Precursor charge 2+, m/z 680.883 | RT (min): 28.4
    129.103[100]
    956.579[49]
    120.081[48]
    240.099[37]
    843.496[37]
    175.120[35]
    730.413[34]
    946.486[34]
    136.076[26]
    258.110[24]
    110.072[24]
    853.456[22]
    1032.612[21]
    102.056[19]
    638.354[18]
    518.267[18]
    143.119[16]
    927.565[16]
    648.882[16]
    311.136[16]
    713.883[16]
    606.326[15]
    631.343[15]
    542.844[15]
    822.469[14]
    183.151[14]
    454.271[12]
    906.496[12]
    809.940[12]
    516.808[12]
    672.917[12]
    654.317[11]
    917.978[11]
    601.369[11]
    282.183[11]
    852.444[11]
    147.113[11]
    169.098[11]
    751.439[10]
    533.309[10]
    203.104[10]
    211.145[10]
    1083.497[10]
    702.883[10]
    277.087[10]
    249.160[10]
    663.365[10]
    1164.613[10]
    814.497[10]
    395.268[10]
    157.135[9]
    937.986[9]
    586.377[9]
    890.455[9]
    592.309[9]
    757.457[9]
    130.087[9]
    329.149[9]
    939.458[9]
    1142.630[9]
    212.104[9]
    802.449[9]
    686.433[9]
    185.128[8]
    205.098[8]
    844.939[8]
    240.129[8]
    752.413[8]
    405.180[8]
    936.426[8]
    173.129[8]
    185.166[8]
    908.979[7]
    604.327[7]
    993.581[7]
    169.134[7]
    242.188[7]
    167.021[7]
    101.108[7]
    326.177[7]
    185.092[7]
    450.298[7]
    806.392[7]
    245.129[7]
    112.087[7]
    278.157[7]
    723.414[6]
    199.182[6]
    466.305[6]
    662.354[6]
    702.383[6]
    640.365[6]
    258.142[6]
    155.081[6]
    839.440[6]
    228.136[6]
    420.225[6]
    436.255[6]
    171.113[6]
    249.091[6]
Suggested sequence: M(ox)EKLIEEIIAR - confident, 99%
Modified residues: oxidation on M1; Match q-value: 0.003; Source protein: 4Fe-4S ferredoxin-type domain-containing protein (SAMN02745219_02390, A0A1M6IPT0); Location: 1-11; Residues whose order the peaks leave open: M1-E2, E7-A10
Identified fragments: 101.11 is K immonium; 102.06 is E immonium; 112.09 is R-NH3 immonium; 175.12 is y1; 249.09 is a2; 277.09 is b2; 405.18 is b3; 454.27 is b4-CH4SO; 518.27 is b4; 542.84 is y9(2+); 601.37 is y5; 648.88 is precursor-CH4SO(2+); 730.41 is y6; 843.50 is y7; 956.58 is y8

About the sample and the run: This sample is of Desulfofundulus sp. TPOSR origin. The sample: strain: TPOSR (DSM 110707); genome: GCF_011393055.1; material: cells; treatment: lactate (20 mM) as electron donor; time: mid-exponential phase. Protease: trypsin. Fragmentation was carried out by HCD, with Orbitrap Exploris 480 as the instrument.